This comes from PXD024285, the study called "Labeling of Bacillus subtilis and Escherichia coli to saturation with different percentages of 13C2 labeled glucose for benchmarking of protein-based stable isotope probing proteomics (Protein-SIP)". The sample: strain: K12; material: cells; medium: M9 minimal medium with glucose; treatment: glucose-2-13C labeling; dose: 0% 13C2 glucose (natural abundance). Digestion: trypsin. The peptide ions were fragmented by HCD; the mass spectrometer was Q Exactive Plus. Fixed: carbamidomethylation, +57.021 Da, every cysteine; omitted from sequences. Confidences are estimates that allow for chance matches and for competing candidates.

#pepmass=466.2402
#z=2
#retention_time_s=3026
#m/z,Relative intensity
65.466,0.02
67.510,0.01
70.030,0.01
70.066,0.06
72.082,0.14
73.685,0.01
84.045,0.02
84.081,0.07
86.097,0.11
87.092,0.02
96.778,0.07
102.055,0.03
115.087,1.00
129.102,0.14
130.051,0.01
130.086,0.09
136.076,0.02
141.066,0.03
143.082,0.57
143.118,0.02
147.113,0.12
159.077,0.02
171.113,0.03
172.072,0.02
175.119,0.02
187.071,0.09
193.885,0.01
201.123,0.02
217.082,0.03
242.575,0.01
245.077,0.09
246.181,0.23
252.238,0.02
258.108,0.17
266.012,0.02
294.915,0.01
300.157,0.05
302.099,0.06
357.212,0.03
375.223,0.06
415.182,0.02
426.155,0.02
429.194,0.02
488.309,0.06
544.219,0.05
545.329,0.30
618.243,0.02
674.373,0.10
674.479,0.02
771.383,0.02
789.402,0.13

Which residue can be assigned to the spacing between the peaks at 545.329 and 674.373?
Delta = 129.044; match: glutamate (E) (residue mass 129.043).

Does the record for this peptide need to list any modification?
Modifications to report: none.

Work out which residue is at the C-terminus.
Residue: lysine (K).

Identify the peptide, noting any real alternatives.
1) AADEGLEVK (prob. 0.99)

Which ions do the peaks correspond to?
m/z 115.087: a2
m/z 143.082: b2
m/z 545.329: y5
m/z 246.181: y2
m/z 258.108: b3
m/z 129.102: y1-H2O
m/z 72.082: immonium V
m/z 789.402: y7
m/z 147.113: y1
m/z 86.097: immonium L/I
m/z 674.373: y6
m/z 245.077: int(DE)
m/z 130.086: y1-NH3
m/z 187.071: int(AD)
m/z 84.081: immonium K-NH3
m/z 375.223: y3
m/z 302.099: int(DEG)
m/z 488.309: y4
m/z 300.157: int(EGL)
m/z 217.082: int(DE-CO)
m/z 102.055: immonium E
m/z 357.212: y3-H2O
m/z 171.113: int(GL)
m/z 415.182: int(DEGL)
m/z 143.118: int(GL-CO)
m/z 771.383: y7-H2O
m/z 159.077: int(AD-CO)
m/z 84.045: immonium E-H2O
m/z 429.194: int(EGLE)

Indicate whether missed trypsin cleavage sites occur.
Missed cleavages: none.